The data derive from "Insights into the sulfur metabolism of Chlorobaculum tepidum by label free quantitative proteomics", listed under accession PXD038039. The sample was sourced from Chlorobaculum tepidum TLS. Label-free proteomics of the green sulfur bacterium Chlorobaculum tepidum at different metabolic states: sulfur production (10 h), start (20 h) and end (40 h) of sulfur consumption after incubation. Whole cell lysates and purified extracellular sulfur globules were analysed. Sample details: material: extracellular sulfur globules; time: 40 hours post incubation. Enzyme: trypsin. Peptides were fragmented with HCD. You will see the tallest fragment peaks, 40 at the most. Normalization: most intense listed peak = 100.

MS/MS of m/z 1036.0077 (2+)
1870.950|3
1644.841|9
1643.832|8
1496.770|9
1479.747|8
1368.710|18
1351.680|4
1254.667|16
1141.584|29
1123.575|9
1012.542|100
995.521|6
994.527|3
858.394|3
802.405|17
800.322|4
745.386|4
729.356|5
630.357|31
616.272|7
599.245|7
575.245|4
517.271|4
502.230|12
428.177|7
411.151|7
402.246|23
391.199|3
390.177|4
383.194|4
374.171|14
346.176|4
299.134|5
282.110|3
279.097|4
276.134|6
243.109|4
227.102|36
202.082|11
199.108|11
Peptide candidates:
* SNPEFQNLEPIGDLDQVR | 99%
Elemental formula: C89H139N25O32
Mass error: -0.5 ppm
Explained intensity: 95%
Bonds covered: 13 of 17
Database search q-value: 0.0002
Taxon: Chlorobaculum tepidum
Order taken from the database: S1-N2, P10-I11, Q16-R18
Identified fragments: 199.11 int. PE-CO | 202.08 b2 | 227.10 int. PE | 243.11 int. QN | 276.13 int. FQ | 282.11 b3-NH3 | 299.13 b3 | 374.17 int. PEF | 383.19 int. PIGD | 390.18 int. FQN | 402.25 y3 | 411.15 b4-NH3 | 428.18 b4 | 502.23 int. PEFQ | 517.27 y4 | 575.25 b5 | 616.27 int. PEFQN | 630.36 y5 | 729.36 int. PEFQNL | 745.39 y6 | 800.32 b7-NH3 | 802.41 y7 | 994.53 y9-H2O | 995.52 y9-NH3 | 1012.54 y9 | 1123.58 y10-H2O | 1141.58 y10 | 1254.67 y11 | 1351.68 y12-NH3 | 1368.71 y12 | 1479.75 y13-NH3 | 1496.77 y13 | 1643.83 y14 | 1644.84 y14 isotope